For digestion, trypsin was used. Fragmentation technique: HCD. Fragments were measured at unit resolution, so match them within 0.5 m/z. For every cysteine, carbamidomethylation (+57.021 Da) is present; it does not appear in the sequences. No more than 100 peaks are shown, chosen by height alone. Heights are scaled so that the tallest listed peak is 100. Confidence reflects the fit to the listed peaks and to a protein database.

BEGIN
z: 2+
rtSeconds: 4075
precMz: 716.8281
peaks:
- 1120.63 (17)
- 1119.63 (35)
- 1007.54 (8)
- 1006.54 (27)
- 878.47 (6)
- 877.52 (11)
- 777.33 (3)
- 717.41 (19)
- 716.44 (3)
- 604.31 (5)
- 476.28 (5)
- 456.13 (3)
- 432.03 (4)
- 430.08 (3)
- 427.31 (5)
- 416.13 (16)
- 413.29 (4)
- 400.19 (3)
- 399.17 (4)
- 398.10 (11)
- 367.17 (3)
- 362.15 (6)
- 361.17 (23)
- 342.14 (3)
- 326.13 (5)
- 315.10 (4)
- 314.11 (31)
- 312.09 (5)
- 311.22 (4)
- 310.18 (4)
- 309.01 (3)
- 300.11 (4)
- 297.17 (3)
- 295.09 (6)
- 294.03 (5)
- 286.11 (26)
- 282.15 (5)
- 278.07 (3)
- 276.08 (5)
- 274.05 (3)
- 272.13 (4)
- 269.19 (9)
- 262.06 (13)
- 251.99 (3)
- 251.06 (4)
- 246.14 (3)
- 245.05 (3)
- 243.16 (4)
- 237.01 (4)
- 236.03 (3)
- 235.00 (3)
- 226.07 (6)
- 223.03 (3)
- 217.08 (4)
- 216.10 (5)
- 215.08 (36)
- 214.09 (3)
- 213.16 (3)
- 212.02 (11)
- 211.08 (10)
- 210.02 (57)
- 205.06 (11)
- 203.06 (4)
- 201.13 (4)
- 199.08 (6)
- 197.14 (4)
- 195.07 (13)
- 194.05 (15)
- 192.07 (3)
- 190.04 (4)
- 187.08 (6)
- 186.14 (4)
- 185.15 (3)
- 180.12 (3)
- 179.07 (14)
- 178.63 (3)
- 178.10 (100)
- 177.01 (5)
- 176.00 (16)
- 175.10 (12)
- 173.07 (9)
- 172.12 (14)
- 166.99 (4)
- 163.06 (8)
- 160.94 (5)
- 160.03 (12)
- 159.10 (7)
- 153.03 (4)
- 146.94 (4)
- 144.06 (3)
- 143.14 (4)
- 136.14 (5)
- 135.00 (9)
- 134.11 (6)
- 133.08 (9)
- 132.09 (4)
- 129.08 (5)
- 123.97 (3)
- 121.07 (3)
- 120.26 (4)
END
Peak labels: 175.10 y1, 361.17 y3, 476.28 y4, 604.31 y5, 877.52 y7, 1006.54 y8, 1119.63 y9, 215.08 b2, 314.11 b3, 427.31 b4, 197.14 b2-H2O, 297.17 b3-NH3, 187.08 a2, 286.11 a3 or y2-H2O, 362.15 y3 isotope, 878.47 y7 isotope, 1007.54 y8 isotope, 1120.63 y9 isotope
Possible sequences:
1. [+43.0058]-GNVLECLQDGER (85%)
2. none of these (15%)
Mods: carbamylation on the N-terminus
Explained intensity: 30%
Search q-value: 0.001
Stretches of unproven order: G1-N2, C6-L7, G10-E11